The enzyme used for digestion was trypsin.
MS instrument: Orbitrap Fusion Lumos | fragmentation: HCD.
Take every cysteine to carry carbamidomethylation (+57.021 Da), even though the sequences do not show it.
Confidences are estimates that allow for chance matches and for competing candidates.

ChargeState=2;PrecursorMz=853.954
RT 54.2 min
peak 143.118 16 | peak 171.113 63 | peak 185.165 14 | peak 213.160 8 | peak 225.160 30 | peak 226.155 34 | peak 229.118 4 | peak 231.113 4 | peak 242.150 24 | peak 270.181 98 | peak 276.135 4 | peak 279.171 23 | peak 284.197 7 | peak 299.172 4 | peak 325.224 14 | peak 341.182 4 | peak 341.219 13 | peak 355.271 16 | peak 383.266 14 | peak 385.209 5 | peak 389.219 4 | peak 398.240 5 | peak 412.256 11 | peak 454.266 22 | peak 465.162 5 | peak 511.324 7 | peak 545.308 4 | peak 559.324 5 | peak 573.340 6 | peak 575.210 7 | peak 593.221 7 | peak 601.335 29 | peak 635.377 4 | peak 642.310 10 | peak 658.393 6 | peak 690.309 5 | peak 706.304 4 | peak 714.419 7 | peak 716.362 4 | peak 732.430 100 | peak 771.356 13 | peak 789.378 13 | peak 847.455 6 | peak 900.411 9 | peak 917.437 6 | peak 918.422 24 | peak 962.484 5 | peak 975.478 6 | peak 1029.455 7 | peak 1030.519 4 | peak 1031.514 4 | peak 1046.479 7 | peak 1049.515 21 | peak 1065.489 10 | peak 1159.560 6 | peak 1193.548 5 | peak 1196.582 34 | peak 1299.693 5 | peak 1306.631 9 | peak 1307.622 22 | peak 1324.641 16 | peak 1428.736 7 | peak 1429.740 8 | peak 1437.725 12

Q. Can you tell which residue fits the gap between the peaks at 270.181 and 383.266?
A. The difference is 113.085, which corresponds to leucine or isoleucine (L/I), residue mass 113.084.

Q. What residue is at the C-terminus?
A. Residue: leucine or isoleucine (L/I).

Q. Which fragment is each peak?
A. 279.171 y2+ +FL; 635.377 y5+ +KVE; 732.430 y6+ +P; 847.455 y7+ +D; 962.484 y8+ +D; 1049.515 y9+ +S; 1196.582 y10+ +F; 1324.641 y11+ +Q; 1437.725 y12+ +I; 171.113 b2+ +VA; 270.181 b3+ +V; 383.266 b4+ +I; 511.324 b5+ +Q; 658.393 b6+ +F; 975.478 b9+ +SDD; 1299.693 b12+ +PKV; 1428.736 b13+ +E; 714.419 y6-H2O+; 1031.514 y9-H2O+; 1306.631 y11-H2O+; 1307.622 y11-NH3+; 143.118 a2+; 355.271 a4+; 185.165 int. VI-CO; 213.160 int. VI; 226.155 int. PK; 229.118 int. VE; 242.150 int. IQ; 276.135 int. QF; 284.197 int. AVI; 325.224 int. PKV; 341.182 int. DPK; 341.219 int. VIQ; 389.219 int. IQF; 412.256 int. AVIQ; 454.266 int. PKVE; 465.162 int. FSDD; 601.335 int. PKVEF; 1429.740 b13+ 13C

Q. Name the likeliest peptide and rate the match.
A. VAVIQFSDDPKVEFL (firm)

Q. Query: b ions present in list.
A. b2, b3, b4, b5, b6, b9, b12 and b13.

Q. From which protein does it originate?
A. Collagen alpha-3(VI) chain (COL6A3, P12111), residues 1271 to 1285.

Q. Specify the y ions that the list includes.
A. y2, y5, y6, y7, y8, y9, y10, y11 and y12.